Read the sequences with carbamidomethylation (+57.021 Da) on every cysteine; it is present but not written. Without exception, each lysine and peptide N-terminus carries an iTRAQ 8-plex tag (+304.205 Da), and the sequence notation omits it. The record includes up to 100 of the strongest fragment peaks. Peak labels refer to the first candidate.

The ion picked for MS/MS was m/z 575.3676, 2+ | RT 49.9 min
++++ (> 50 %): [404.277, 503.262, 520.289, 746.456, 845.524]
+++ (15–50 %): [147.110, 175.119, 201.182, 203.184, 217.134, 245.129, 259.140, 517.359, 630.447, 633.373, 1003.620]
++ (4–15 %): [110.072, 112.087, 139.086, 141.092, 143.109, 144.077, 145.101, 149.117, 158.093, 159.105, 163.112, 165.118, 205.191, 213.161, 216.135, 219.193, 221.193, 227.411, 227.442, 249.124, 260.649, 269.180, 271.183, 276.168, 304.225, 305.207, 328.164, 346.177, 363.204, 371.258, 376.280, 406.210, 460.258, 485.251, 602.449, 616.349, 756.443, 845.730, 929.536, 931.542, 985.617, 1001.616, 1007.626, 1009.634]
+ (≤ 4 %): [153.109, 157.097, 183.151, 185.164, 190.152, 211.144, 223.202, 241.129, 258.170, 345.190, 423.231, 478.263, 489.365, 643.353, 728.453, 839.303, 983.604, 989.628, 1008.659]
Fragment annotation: y(4) 520.29, y(6) 746.46, b(1) 404.28, y(4)-NH3 503.26, y(1) 175.12, b(2) 517.36, b(3) 630.45, y(5) 633.37, int(PF) 245.13, int(PF-CO) 217.13, y(2)-NH3 259.14, int(PFT) 346.18, a(1) 376.28, y(1)-NH3 158.09, imm(R-NH3) 112.09, y(5)-NH3 616.35, y(4)^2 260.65, y(2) 276.17, int(FT) 249.12, y(3)-NH3 406.21, a(3) 602.45, int(PFT-H2O) 328.16, y(3) 423.23, int(LP) 211.14, a(2) 489.37, int(LP-CO) 183.15, y(6)-H2O 728.45
Shortlist: {"VLLPFTR": "99%"}
Formula: C48[13C]7H92N13[15N]O12
Monoisotopic mass: 1148.7224 Da
Error: -1.6 ppm
Intensity explained: 51%
Backbone bonds with an ion: 6 of 6
From protein: Nucleoporin 210 (NUP210, A0A452F5S9)
Organism: Capra hircus
Precursor neutral mass: 1148.721 Da
Order taken from the database: none

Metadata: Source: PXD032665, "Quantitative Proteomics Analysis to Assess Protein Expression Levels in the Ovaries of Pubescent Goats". The origin of the sample is Capra hircus. The sample: strain: Anhui white goat; material: ovary; itraq mix: prepubertal and pubertal ovaries. The protease here was trypsin. Measured on Q Exactive HF.